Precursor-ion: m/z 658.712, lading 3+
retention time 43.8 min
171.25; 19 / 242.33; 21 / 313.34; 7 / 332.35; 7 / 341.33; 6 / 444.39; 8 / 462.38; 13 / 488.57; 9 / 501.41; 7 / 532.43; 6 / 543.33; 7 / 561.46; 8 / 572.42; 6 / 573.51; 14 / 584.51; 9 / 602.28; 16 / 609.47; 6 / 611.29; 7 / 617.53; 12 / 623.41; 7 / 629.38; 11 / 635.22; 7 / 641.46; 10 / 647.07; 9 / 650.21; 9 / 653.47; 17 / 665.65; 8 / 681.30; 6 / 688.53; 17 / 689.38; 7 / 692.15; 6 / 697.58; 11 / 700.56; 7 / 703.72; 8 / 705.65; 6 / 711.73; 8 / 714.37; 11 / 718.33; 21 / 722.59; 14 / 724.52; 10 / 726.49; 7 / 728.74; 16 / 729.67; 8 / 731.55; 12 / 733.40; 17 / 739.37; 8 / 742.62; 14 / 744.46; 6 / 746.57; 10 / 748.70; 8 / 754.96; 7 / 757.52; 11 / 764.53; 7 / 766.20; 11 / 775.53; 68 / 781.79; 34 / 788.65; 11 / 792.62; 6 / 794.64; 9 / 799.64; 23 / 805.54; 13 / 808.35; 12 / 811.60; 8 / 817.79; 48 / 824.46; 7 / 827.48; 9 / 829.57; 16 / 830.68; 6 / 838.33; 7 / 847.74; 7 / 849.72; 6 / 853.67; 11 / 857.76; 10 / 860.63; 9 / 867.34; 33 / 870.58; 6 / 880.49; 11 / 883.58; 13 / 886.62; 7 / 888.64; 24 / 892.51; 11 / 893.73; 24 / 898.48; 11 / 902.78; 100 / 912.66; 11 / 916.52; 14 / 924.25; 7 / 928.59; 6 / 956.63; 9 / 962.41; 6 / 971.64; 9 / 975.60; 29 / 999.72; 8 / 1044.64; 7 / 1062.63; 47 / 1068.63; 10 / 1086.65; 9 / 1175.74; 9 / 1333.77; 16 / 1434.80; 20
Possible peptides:
1. AVAVAKTGTISSISDLQGKK	0.99
PTMs: none | Calculated mass: 1973.1157 Da | Matched intensity: 52% | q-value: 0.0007 | Observed mass: 1973.114 Da | Order not fixed by the main ion series: A1-V2, G8-T9, L16-Q17, G18-K20
Assigned peaks: 332.35 y3+, 573.51 y5+, 688.53 y6+, 775.53 y7+, 888.64 y8+, 975.60 y9+, 488.57 y9++, 1062.63 y10+, 1175.74 y11+, 1333.77 y13+, 1434.80 y14+, 718.33 y14++, 781.79 y15++, 817.79 y16++, 867.34 y17++, 902.78 y18++, 602.28 y18+++, 171.25 b2+, 242.33 b3+, 341.33 b4+, 641.46 b7+, 799.64 b9+, 912.66 b10+, 999.72 b11+, 1086.65 b12+, 757.52 y7-H2O+, 870.58 y8-H2O+, 1044.64 y10-H2O+, 893.73 y18-H2O++, 623.41 b7-H2O+, 313.34 a4+, 689.38 y6+ M+1

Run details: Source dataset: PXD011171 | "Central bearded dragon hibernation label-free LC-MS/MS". The sample was obtained from Pogona vitticeps. Digestion protease: trypsin. The experiment used Orbitrap Fusion Lumos as its mass spectrometer. Fragment masses are of low resolution, good to about 0.5 m/z.